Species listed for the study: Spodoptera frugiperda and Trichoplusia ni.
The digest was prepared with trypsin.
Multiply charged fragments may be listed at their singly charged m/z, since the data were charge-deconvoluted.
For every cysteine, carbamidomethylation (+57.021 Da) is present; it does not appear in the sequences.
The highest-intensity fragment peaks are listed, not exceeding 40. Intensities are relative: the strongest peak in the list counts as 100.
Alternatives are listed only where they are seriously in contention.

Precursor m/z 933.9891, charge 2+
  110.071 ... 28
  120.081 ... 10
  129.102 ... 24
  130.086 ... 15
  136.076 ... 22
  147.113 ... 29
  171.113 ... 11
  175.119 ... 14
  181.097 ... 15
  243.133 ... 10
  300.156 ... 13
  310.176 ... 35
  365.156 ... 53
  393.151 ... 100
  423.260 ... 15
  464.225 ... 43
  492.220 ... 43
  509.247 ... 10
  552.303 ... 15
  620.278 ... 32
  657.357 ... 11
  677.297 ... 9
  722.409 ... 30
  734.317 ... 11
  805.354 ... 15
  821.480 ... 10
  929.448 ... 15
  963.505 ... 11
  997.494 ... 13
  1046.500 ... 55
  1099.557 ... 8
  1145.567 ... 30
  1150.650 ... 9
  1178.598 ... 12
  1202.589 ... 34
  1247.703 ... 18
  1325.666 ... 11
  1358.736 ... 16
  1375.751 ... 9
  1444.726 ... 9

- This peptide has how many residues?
  Peptide length = 18 residues.

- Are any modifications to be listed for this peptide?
  Yes, the peptide is modified: cyclisation to pyroglutamate on the N-terminus.

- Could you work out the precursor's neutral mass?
  1865.964 Da = 2 × (m/z − 1.00728).

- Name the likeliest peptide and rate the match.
  (pyro)-QSGHVQGGAQLVGLELYK (99%)

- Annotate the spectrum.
  110.071 [immonium H], 129.102 [y1-H2O+], 130.086 [y1-NH3+], 136.076 [immonium Y], 147.113 [y1+], 171.113 [int. GL], 243.133 [int. LE], 300.156 [int. GLE], 310.176 [y2+], 365.156 [a4+], 393.151 [b4+], 423.260 [y3+], 464.225 [a5+], 492.220 [b5+], 552.303 [y4+], 620.278 [b6+], 677.297 [b7+], 722.409 [y6+], 734.317 [b8+], 805.354 [b9+], 821.480 [y7+], 1046.500 [b11+], 1145.567 [b12+], 1202.589 [b13+], 1247.703 [y12+], 1358.736 [y13-NH3+], 1375.751 [y13+], 1444.726 [b15+]

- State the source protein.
  Cullin-1 (LOC118279685, A0A9R0E4L5, Spodoptera frugiperda), residues 94 to 111 (not unique: other genes encoding it, 1).

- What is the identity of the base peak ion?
  The annotation at m/z 393.151 is b4+, which stands for the first 4 residues (QSGH), charge 1+.